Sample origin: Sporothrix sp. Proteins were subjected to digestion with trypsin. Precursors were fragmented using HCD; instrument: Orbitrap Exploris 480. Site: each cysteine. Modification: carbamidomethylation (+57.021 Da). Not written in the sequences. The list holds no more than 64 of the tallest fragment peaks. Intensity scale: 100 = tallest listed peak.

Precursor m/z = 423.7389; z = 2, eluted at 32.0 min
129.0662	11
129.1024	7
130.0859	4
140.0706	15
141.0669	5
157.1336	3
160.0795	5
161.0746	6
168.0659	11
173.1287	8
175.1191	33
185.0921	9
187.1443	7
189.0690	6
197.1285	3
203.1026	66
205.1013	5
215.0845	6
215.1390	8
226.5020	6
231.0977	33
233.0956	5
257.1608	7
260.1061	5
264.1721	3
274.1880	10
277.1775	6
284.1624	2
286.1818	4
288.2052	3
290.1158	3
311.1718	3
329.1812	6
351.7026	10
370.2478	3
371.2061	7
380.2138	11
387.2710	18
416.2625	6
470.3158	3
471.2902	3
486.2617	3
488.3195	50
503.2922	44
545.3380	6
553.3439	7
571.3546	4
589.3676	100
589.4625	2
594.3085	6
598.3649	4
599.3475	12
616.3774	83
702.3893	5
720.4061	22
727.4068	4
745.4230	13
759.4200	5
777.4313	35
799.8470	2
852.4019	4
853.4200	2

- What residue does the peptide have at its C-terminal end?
  Arginine, symbol R.

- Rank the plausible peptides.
  TELSQLR (0.99)

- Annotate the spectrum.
  175.1191 = y1, 203.1026 = a2, 231.0977 = b2, 288.2052 = y2, 311.1718 = int(LSQ-H2O), 329.1812 = int(LSQ), 416.2625 = y3, 486.2617 = y4-NH3, 503.2922 = y4, 598.3649 = y5-H2O, 599.3475 = y5-NH3, 616.3774 = y5, 727.4068 = y6-H2O, 745.4230 = y6

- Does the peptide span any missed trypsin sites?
  No site was missed.

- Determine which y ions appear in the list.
  y1, y2, y3, y4, y5 and y6.